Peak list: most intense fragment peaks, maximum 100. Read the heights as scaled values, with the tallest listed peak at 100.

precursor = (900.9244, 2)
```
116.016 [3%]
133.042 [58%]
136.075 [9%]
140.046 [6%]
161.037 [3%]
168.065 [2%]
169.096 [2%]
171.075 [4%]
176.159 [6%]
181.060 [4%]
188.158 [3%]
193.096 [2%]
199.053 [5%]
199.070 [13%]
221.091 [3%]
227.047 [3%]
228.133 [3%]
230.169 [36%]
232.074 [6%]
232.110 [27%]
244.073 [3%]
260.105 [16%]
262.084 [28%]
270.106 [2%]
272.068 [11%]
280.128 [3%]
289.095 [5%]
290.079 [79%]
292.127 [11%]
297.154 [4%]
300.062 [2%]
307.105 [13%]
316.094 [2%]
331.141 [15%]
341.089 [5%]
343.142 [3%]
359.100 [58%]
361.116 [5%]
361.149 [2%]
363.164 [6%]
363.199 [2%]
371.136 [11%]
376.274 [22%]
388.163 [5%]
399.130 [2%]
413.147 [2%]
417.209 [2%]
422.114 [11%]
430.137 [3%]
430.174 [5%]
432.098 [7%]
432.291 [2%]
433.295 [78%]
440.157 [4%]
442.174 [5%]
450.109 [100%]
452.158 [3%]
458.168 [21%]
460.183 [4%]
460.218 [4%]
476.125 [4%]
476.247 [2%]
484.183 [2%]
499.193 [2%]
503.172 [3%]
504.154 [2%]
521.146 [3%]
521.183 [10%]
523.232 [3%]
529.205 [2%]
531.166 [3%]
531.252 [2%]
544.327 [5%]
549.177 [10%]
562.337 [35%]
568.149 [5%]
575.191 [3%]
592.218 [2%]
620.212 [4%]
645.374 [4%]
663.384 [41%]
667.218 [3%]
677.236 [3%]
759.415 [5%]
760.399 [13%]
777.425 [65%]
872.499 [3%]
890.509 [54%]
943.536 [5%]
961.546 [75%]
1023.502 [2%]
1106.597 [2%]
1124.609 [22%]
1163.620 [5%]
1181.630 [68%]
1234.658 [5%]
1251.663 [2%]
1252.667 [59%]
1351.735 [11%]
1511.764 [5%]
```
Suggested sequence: C(+57.02)EC(+57.02)VAGYALNTEGK(+229.16) [0.99]
Chemical formula: C72[13C]4H122N19[15N]O26S2
Theoretical neutral mass: 1799.8385 Da
Mass error: -2.4 ppm
Explained intensity: 79%
Backbone bonds with an ion: 12 of 13
Measured neutral mass: 1799.834 Da
Stretches of unproven order: C1-E2
Labelled peaks: 133.042 a1+ | 136.075 immonium Y | 193.096 GY-CO internal | 221.091 GY internal | 228.133 LN internal | 230.169 intact tag | 232.110 C(+57.02)V-CO internal | 260.105 C(+57.02)V internal | 262.084 a2+ | 272.068 b2-H2O+ | 290.079 b2+ | 292.127 AGY internal | 331.141 C(+57.02)VA internal | 363.164 AGYA internal | 376.274 y1+ | 388.163 C(+57.02)VAG internal | 422.114 a3+ | 432.098 b3-H2O+ | 433.295 y2+ | 450.109 b3+ | 460.183 EC(+57.02)VA internal | 521.183 a4+ | 531.166 b4-H2O+ | 544.327 y3-H2O+ | 549.177 b4+ | 562.337 y3+ | 592.218 a5+ | 620.212 b5+ | 645.374 y4-H2O+ | 663.384 y4+ | 677.236 b6+ | 759.415 y5-H2O+ | 760.399 y5-NH3+ | 777.425 y5+ | 872.499 y6-H2O+ | 890.509 y6+ | 943.536 y7-H2O+ | 961.546 y7+ | 1106.597 y8-H2O+ | 1124.609 y8+ | 1163.620 y9-H2O+ | 1181.630 y9+ | 1234.658 y10-H2O+ | 1252.667 y10+ | 1351.735 y11+ | 1511.764 y12+

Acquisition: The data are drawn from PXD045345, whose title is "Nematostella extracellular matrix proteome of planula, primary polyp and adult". Material from Nematostella vectensis was analysed. Peptides were produced with trypsin as the protease. Mass spectrometer used: Q Exactive.